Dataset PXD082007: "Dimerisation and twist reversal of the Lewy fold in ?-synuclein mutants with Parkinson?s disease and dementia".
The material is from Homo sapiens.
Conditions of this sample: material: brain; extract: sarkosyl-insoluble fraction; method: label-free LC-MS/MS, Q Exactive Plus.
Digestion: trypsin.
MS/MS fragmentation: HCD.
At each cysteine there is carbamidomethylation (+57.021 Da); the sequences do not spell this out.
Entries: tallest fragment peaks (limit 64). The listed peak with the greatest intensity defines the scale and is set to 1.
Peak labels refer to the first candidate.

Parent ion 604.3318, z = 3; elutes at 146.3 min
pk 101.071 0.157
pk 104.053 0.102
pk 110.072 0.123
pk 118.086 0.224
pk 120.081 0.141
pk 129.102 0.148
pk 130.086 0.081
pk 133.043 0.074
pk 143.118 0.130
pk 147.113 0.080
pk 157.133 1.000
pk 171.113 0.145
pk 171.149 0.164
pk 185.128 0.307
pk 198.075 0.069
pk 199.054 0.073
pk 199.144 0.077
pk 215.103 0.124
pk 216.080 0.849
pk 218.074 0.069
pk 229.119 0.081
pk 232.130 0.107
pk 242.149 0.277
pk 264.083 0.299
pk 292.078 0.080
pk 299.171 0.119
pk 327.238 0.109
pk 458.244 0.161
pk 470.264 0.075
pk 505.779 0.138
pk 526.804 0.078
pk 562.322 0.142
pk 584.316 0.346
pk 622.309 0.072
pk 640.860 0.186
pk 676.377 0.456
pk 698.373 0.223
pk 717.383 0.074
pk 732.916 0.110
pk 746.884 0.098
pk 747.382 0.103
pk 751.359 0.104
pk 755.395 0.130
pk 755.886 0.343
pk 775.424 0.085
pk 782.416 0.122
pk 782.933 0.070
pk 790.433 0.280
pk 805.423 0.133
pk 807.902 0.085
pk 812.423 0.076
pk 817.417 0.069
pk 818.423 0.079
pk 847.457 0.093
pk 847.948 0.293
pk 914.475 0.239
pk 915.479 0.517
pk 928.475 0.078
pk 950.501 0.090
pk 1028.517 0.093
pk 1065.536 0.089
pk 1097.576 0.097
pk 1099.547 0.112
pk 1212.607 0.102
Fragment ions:
- y1, 118.09
- y2, 232.13
- b2, 185.13
- b3, 242.15
- b9²⁺, 505.78
- b10²⁺, 562.32
- b12²⁺, 676.38
- b13²⁺, 732.92
- b14²⁺, 790.43
- b15²⁺, 847.46
- y2-NH3, 215.10
- y8-H2O²⁺, 470.26
- y14-NH3²⁺, 805.42
- a2, 157.13
- internal-GLQ, 299.17
- immonium Q, 101.07
- immonium H, 110.07
- immonium F, 120.08
Proposed peptide: ALGLQFHSRILDIDNV [99%]
Calculated monoisotopic mass: 1809.9737 Da
Error: -0.1 ppm
Bonds covered: 8 of 15
Protein match: Mitochondrial import inner membrane translocase subunit TIM44 (TIMM44, O43615)
Location: 360-375
Organism: Homo sapiens
Cleavage: one end was not made by the enzyme
Order not fixed by the main ion series: A1-L2, L4-R9, L11-D12